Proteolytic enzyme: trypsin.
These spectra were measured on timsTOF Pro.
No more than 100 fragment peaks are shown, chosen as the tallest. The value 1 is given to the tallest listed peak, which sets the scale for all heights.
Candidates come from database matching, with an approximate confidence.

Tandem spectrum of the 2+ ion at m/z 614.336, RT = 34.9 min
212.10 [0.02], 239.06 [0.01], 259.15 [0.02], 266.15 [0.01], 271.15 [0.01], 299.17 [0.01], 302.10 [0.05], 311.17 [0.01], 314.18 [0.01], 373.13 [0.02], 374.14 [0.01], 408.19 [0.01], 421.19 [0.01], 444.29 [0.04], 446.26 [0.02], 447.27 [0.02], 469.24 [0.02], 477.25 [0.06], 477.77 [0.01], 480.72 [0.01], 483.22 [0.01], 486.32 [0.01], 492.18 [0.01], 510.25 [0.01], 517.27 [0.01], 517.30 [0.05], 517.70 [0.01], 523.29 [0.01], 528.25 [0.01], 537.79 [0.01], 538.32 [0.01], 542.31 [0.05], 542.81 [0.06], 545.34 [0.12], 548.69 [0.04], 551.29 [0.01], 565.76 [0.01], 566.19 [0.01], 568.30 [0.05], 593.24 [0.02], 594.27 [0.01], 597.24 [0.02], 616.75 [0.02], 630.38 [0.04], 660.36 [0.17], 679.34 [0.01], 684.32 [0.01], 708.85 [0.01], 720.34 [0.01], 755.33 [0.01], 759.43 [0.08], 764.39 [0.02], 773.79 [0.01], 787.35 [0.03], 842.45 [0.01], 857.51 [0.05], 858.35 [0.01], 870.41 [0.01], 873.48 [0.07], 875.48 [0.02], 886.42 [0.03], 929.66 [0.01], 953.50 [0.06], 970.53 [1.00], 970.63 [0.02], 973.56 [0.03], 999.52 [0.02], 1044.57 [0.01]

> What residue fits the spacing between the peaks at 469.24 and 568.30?
The distance between the peaks is 99.06, which fits the residue mass of valine (V), 99.07.

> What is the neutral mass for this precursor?
M = (m/z − 1.00728) × 2 = 1226.657 Da.

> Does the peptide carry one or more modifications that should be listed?
No, there is none to report.

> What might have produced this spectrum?
SGLPNVDTLGVR - 99%

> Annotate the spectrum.
212.10 int. PN, 311.17 int. PNV, 314.18 y3-17, 444.29 y4, 469.24 b5, 477.25 y9-17^2+, 542.31 y10^2+, 542.81 y10^2+ isotope, 545.34 y5, 551.29 b6-17, 568.30 b6, 660.36 y6, 759.43 y7, 873.48 y8, 953.50 y9-17, 970.53 y9

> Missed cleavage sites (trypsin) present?
Zero.

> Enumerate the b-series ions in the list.
b5 and b6.

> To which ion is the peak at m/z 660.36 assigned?
The m/z 660.36 peak is y6, meaning the last 6 residues (DTLGVR), charge 1+.

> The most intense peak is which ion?
The m/z 970.53 peak is y9, meaning the last 9 residues (PNVDTLGVR), charge 1+.